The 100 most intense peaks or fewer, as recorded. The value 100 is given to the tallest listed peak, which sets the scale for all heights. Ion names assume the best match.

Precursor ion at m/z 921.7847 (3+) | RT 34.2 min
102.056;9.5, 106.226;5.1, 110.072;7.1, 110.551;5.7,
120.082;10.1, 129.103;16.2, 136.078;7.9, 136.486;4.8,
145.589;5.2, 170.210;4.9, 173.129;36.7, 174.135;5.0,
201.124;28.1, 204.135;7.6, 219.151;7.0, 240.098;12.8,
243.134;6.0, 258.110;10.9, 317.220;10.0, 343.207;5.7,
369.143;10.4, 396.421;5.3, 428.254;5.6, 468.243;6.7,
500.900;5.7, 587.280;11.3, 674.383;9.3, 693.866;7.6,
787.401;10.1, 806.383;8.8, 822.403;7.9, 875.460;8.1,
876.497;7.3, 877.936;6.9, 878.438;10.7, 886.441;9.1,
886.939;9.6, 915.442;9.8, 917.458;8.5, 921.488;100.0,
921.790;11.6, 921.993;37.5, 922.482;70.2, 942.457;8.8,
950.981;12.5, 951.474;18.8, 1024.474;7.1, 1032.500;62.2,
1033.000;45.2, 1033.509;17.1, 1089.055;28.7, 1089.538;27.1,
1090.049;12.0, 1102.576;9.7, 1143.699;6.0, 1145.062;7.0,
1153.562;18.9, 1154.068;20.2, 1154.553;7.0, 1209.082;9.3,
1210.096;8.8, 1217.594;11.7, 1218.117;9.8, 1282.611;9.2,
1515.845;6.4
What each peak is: 204.135 y2, 317.220 y3, 674.383 y6, 875.460 y8, 1102.576 y10, 693.866 y12^2, 822.403 y15^2, 886.441 y16^2, 950.981 y17^2, 1032.500 y18^2, 1089.055 y19^2, 1153.562 y20^2, 1217.594 y21^2, 201.124 b2, 587.280 b5, 129.103 y1-H2O, 428.254 y4-NH3, 877.936 y16-NH3^2, 942.457 y17-NH3^2, 1145.062 y20-NH3^2, 1209.082 y21-NH3^2, 173.129 a2, 921.790 precursor^3, 240.098 int EQ-H2O, 243.134 int LE, 258.110 int EQ, 102.056 immonium E, 110.072 immonium H, 120.082 immonium F, 136.078 immonium Y, 174.135 a2+i, 878.438 y16-NH3^2+i, 886.939 y16^2+i, 951.474 y17^2+i, 1033.000 y18^2+i, 1033.509 y18^2+2i, 1154.068 y20^2+i
Top hit: SLEQEIYEQAGEHFNINSTQQLGK
Certainty: near certain
Formula: C119H183N33O43
Calculated mass: 2762.3148 Da
Intensity explained: 57%
Cleavages seen: 14 of 23
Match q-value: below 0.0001
Protein match: DNA polymerase I (polA, A0A8S0WPX1)
Protein's organism: Acididesulfobacillus acetoxydans
Precursor neutral mass: 2762.332 Da
Residues whose order the peaks leave open: S1-L2, A10-E12, H13-F14, N15-I16, N17-S18, T19-Q21, G23-K24

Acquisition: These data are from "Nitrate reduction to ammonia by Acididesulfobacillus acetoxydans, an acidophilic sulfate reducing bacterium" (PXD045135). This one is from Acididesulfobacillus acetoxydans. Conditions of this sample: strain: DSM 29876; material: cells; medium: anoxic basal medium with glycerol and yeast extract; time: mid-exponential phase; treatment: nitrate as electron acceptor (20 mM nitrate). Cleaved with trypsin. Recorded with HCD fragmentation (instrument: Orbitrap Exploris 480).